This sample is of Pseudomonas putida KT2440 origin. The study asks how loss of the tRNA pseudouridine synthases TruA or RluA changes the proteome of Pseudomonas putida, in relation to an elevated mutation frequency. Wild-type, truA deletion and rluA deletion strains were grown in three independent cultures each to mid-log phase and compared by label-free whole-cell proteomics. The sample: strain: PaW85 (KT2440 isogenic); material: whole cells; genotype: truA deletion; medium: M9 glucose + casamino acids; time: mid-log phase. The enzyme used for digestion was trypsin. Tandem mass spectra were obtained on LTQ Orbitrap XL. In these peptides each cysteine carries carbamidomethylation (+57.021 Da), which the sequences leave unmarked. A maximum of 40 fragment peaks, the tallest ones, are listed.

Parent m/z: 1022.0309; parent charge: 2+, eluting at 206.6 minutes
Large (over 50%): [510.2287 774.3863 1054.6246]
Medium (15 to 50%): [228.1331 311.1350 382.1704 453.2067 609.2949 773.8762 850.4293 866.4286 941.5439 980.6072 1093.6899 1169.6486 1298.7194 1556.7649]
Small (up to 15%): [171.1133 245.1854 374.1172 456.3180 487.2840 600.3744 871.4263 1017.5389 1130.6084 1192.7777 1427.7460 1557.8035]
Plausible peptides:
1. KALSSLNNLIDEEEQGGLI	99%
Backbone bonds with an ion: 10 of 18; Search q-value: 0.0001; Species: Pseudomonas putida; Order not fixed by the main ion series: K1-S5, N7-L9, Q15-G16
Matched peaks: 245.1854 is y2, 487.2840 is b5, 600.3744 is b6, 941.5439 is b9, 1054.6246 is b10, 1169.6486 is b11, 1298.7194 is b12, 1427.7460 is b13, 1556.7649 is b14, 871.4263 is b16^2, 228.1331 is int(GGL), 374.1172 is int(DEE)